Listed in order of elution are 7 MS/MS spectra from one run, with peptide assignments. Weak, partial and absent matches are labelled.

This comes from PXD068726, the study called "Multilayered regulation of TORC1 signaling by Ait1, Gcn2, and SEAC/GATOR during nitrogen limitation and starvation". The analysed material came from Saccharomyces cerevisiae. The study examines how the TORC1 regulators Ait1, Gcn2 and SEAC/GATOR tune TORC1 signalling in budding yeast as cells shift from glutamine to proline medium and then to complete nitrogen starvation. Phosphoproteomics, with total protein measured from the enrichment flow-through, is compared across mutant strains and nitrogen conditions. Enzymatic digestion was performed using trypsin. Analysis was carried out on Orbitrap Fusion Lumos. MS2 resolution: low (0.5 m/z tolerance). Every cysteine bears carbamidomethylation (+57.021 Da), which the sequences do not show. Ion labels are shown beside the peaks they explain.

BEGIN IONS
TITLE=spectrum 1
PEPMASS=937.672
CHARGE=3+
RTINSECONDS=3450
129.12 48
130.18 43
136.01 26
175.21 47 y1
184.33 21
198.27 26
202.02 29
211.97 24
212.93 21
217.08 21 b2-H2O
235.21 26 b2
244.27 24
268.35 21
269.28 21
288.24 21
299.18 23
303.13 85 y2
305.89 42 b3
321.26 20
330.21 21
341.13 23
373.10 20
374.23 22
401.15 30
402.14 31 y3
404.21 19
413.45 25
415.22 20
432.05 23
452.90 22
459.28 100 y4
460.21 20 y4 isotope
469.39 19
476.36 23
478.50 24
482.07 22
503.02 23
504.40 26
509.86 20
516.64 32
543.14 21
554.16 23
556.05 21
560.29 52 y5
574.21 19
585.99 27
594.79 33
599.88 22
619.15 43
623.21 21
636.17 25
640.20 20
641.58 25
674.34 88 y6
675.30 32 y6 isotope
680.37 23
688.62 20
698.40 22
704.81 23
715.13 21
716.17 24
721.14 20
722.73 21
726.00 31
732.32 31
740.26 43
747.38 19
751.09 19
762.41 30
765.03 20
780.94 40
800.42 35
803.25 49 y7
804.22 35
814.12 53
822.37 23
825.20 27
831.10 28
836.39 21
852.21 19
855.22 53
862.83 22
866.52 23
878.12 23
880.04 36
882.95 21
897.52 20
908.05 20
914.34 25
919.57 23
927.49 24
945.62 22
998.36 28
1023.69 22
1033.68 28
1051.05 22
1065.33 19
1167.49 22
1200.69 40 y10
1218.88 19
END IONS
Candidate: M[+15.9949]SACNSNENNENDDS[+79.9663]DDENTGVQR, probability 55%; or M[+15.9949]SACNS[+79.9663]NENNENDDSDDENTGVQR, probability 35%; or M[+15.9949]S[+79.9663]ACNSNENNENDDSDDENTGVQR, probability 5%
Taxon: Saccharomyces cerevisiae
Precursor neutral mass: 2809.994 Da

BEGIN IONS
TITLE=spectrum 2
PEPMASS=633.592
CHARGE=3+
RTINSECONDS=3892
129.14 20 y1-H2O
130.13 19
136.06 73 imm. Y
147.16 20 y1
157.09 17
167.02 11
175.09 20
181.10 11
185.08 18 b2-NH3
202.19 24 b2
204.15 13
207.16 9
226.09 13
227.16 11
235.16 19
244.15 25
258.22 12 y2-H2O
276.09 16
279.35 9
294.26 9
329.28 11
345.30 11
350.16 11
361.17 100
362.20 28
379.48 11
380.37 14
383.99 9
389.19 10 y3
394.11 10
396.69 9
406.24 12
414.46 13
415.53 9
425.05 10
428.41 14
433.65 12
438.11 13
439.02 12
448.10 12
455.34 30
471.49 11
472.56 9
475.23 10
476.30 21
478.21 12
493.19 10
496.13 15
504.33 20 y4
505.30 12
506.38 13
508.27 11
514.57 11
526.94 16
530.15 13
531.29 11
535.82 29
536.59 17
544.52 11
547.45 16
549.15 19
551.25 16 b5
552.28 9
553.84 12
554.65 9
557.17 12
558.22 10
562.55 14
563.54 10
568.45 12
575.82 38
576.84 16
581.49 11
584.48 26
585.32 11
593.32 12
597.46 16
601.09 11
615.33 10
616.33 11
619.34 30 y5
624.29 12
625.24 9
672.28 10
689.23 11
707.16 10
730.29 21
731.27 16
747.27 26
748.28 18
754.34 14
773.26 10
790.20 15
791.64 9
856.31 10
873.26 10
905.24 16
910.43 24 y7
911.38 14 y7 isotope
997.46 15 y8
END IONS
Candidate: SNPHDSS[+79.9663]PSYQDDLEK, probability 65%; or SNPHDS[+79.9663]SPSYQDDLEK, probability 30%
Taxon: Saccharomyces cerevisiae
Precursor neutral mass: 1897.754 Da

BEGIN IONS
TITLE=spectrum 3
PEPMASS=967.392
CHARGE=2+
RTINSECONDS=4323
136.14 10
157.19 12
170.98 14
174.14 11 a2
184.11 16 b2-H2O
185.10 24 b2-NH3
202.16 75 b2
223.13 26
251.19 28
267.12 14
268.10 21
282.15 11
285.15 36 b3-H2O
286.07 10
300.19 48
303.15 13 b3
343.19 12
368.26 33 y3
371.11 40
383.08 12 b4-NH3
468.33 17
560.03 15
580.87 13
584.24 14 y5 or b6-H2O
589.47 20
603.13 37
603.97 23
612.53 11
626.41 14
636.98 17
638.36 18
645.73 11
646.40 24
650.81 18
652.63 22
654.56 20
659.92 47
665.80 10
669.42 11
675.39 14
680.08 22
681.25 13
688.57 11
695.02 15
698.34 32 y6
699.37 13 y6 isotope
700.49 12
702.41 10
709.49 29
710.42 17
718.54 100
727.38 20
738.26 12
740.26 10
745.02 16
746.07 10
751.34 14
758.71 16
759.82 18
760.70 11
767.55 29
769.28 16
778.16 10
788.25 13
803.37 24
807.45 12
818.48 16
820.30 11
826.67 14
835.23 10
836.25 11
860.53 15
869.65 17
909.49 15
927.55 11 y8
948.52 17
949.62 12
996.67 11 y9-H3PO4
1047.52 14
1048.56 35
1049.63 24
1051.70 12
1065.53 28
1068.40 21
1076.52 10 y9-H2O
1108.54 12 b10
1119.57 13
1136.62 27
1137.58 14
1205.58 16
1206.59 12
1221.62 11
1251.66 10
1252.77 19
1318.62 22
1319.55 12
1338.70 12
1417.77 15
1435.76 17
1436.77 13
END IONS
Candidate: NSTPSDAS[+79.9663]S[+79.9663]TKNTDHIV, probability 30%; or NSTPS[+79.9663]DASS[+79.9663]TKNTDHIV, probability 15%; or NSTPSDAS[+79.9663]ST[+79.9663]KNTDHIV, probability 10%; or NSTPSDASS[+79.9663]T[+79.9663]KNTDHIV, probability 10%
Precursor neutral mass: 1932.769 Da

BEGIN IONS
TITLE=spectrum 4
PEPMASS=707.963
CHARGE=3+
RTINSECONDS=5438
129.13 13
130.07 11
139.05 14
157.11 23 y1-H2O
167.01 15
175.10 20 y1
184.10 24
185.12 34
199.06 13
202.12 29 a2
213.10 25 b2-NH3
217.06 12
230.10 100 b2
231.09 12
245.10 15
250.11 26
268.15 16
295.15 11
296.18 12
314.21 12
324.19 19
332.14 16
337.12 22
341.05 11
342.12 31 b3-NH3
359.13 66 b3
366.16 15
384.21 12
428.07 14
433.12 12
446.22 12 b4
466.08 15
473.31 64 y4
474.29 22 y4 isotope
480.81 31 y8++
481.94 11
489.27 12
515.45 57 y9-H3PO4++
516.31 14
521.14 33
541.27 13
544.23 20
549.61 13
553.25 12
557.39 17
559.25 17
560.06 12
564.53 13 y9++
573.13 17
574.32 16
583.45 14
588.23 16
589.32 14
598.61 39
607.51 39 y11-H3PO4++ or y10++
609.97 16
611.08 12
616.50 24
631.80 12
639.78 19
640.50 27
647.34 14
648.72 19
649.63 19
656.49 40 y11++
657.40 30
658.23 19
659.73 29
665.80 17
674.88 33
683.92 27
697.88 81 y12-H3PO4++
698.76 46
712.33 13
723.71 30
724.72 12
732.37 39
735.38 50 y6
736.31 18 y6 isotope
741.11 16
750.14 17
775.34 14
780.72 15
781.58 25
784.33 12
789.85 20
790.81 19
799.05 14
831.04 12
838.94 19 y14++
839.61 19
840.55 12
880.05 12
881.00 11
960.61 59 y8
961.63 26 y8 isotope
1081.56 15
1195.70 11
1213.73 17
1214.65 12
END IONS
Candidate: NDESPST[+79.9663]PSS[+79.9663]PKFDQGLR, probability 85%; or NDESPS[+79.9663]TPSS[+79.9663]PKFDQGLR, probability 10%
Theoretical neutral mass: 2120.8453 Da
Taxon: Saccharomyces cerevisiae
Precursor neutral mass: 2120.867 Da

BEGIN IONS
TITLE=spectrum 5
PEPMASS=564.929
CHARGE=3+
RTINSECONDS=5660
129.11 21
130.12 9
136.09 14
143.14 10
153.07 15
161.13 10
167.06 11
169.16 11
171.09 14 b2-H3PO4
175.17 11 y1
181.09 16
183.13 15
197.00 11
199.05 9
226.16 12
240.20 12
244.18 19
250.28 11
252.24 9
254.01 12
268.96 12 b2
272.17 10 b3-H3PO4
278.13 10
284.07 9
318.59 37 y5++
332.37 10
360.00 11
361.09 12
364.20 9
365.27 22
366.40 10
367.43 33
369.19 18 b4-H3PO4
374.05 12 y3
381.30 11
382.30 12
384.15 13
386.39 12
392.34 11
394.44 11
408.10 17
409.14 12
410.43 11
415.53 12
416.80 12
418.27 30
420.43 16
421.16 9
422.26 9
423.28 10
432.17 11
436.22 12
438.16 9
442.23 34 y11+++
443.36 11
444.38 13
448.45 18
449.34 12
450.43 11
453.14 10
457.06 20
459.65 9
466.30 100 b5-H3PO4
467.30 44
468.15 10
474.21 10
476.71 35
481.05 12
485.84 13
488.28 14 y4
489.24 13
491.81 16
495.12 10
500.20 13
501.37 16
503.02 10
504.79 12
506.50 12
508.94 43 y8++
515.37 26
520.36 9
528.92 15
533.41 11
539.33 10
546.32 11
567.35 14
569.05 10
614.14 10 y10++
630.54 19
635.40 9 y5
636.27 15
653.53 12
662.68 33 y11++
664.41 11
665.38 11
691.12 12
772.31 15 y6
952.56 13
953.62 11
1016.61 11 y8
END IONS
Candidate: TS[+79.9663]TPPLPM[+15.9949]HFNAQR, probability 50%; or T[+79.9663]STPPLPM[+15.9949]HFNAQR, probability 30%; or TST[+79.9663]PPLPM[+15.9949]HFNAQR, probability 20%
Taxon: Saccharomyces cerevisiae
Precursor neutral mass: 1691.765 Da

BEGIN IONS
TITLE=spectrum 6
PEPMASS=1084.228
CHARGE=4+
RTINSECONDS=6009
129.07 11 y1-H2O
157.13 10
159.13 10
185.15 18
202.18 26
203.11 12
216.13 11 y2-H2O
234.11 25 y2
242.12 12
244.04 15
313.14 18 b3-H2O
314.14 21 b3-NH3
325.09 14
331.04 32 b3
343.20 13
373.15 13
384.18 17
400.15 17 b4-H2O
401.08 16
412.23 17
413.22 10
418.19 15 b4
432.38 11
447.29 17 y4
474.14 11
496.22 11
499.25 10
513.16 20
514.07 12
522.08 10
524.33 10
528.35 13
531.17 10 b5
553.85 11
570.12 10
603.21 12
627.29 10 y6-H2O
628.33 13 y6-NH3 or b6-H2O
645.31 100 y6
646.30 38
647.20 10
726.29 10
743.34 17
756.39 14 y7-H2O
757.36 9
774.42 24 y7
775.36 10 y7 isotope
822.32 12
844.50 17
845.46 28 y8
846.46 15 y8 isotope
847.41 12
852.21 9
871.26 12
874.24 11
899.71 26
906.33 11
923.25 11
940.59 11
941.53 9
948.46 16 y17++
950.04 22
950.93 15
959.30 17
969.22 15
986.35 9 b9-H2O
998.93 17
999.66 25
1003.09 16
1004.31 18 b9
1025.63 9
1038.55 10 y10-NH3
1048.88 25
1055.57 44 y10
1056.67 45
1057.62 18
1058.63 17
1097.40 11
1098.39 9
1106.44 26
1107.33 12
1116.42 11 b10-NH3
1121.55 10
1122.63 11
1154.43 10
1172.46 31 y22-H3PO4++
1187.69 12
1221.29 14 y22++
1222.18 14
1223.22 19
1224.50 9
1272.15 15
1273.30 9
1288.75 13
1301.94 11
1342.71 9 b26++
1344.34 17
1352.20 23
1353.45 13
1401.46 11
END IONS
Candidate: SNESLDDNEEEDGVTGTTTEDVTGTSREET[+79.9663]PLAEPTNVSK, probability 55%; or SNESLDDNEEEDGVTGTTTEDVTGTS[+79.9663]REETPLAEPTNVSK, probability 30%; or SNESLDDNEEEDGVTGTTTEDVTGT[+79.9663]SREETPLAEPTNVSK, probability 15%
Taxon: Saccharomyces cerevisiae
Precursor neutral mass: 4332.883 Da

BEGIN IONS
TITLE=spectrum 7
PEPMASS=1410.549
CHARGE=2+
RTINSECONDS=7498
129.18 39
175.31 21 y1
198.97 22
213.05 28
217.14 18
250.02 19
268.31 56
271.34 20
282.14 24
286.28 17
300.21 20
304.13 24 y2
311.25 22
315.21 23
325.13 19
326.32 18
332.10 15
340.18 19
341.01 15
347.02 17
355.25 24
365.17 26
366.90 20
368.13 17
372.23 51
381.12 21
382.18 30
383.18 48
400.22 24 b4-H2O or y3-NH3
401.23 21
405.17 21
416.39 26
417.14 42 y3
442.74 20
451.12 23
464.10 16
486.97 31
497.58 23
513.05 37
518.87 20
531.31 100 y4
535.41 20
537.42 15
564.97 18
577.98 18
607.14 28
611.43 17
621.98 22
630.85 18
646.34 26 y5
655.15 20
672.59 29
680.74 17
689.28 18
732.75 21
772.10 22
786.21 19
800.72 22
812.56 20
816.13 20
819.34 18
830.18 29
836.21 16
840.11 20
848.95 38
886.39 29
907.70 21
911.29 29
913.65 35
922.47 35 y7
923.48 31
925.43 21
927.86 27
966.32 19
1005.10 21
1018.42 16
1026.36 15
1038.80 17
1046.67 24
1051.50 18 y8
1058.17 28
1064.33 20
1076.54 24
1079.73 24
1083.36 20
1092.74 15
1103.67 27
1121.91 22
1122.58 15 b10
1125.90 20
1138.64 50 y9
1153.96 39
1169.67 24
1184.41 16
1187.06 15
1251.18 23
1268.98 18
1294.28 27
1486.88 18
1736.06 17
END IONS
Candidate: ENSSELPDSYDYS[+79.9663]DSEFEDNLER, probability 35%; or ENSS[+79.9663]ELPDSYDYSDSEFEDNLER, probability 20%; or ENS[+79.9663]SELPDSYDYSDSEFEDNLER, probability 15%; or ENSSELPDSYDY[+79.9663]SDSEFEDNLER, probability 5%
Precursor neutral mass: 2819.083 Da